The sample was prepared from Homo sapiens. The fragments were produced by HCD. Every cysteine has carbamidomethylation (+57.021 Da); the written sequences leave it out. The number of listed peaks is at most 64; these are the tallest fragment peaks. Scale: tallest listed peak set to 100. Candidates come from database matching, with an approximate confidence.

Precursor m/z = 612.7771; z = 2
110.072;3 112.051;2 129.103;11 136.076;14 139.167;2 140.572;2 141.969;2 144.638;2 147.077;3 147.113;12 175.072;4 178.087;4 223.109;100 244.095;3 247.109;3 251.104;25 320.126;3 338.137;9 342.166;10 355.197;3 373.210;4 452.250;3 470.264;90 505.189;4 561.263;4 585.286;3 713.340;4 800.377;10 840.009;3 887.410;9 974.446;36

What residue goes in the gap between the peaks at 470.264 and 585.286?
The difference is 115.022, which corresponds to aspartate (D), residue mass 115.027.

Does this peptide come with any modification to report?
No, nothing to report.

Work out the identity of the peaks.
129.10: y1-H2O+ | 136.08: imm(Y) | 147.08: internal SS-CO | 147.11: y1+ | 175.07: internal SS | 223.11: a2+ | 244.10: internal QD | 251.10: b2+ | 320.13: b3-H2O+ | 338.14: b3+ | 355.20: y3-H2O+ | 373.21: y3+ | 452.25: y4-H2O+ | 470.26: y4+ | 585.29: y5+ | 713.34: y6+ | 800.38: y7+ | 887.41: y8+ | 974.45: y9+

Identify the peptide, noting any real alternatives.
SYSSSQDPPEK
Chance of being right: 0.99